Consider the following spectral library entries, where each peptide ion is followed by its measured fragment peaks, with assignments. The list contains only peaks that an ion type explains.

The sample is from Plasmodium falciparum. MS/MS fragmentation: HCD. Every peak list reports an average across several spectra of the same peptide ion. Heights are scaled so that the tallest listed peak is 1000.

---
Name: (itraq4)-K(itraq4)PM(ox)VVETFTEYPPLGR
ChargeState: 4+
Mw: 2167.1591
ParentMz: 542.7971
mass: [136.0760, 145.1082, 175.1194, 183.1497, 203.1033, 211.1447, 213.0877, 221.1289, 221.6428, 231.0982, 231.1136, 232.1412, 249.1241, 270.1693, 331.2027, 345.2260, 380.7363, 417.3067, 425.2505, 430.2717, 442.2794, 494.7929, 522.3053, 536.3120, 539.3325, 545.3174, 660.3747, 702.3971, 760.4686, 831.4407, 988.5794]
intensity: [1000, 278, 140, 112, 33, 72, 60, 50, 78, 62, 64, 53, 34, 268, 73, 105, 153, 88, 44, 179, 470, 259, 59, 240, 574, 209, 114, 92, 33, 29, 29]
ion: ["Imm-Y", "tag ion", "y1", "int(PL-CO)", "int(ET-CO)", "int(PL)", "int(ET-H2O)", "int(TF-CO)", "y4(2+)", "int(ET)", "int(TF-H2O)", "y2", "int(TF)", "y5(2+)", "b3(2+)", "y3", "b4(2+)", "b1", "y4-NH3", "b5(2+)", "y4", "b6(2+)", "y5-NH3", "b7-H2O(2+)", "y5", "b7(2+)", "b9-H2O(2+)", "y6", "b4", "y7", "b6"]
Probability correct: 0.99

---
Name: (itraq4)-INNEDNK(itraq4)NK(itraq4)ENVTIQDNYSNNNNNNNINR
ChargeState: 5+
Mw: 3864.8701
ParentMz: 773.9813
mass: [136.0747, 145.1082, 175.1186, 184.0712, 202.0815, 229.0935, 230.0777, 244.0924, 258.1919, 272.1354, 289.1626, 358.1348, 402.2467, 516.2896, 582.6445, 615.3245, 615.6683, 630.3328, 631.3268, 649.3494, 687.0471, 727.3447, 729.7300, 730.3423, 744.3747, 745.3678, 768.0735, 806.0879, 841.3889, 858.4175, 860.4291, 873.4618, 922.9996, 964.5144, 972.4565, 973.5150, 1021.0446, 1030.0496, 1208.6171]
intensity: [1000, 171, 248, 134, 98, 255, 161, 103, 74, 111, 388, 98, 197, 318, 324, 100, 204, 262, 128, 368, 185, 85, 155, 216, 264, 169, 476, 294, 76, 175, 73, 253, 158, 221, 83, 118, 75, 78, 79]
ion: ["Imm-Y", "tag ion", "y1", "int(SN-H2O)", "int(SN)", "int(NN)", "int(DN)", "int(NE)", "b1", "y2-NH3", "y2", "int(NNE)", "y3", "y4", "b11(3+)", "b4", "b12(3+)", "y5", "int(EDNK(itraq4))", "b13(3+)", "b14(3+)", "y6-NH3", "b15(3+)", "b5", "y6", "y6 13C", "b16(3+)", "b17(3+)", "y7-NH3", "y7", "b18(3+)", "b11(2+)", "b12(2+)", "b13-H2O(2+)", "y8", "b13(2+)", "b14-H2O(2+)", "b14(2+)", "b17(2+)"]
Probability correct: 0.99